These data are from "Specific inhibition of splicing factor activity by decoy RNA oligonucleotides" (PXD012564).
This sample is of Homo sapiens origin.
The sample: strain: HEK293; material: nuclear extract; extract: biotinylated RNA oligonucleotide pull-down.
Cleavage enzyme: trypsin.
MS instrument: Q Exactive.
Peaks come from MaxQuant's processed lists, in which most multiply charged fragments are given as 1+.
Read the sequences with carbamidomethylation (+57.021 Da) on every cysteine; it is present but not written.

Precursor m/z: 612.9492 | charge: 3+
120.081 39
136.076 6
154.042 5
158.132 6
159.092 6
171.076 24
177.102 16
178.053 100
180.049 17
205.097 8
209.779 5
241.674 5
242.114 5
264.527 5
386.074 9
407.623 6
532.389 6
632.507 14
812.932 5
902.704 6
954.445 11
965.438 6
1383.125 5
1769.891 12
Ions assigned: 954.445 (y_7+), 171.076 (b_2+), 242.114 (b_3+), 120.081 (Imm-F), 159.092 (Imm-W)
Top hit: [Acetyl]-AGAGGGNDIQWCFSQVK
Conf.: 60%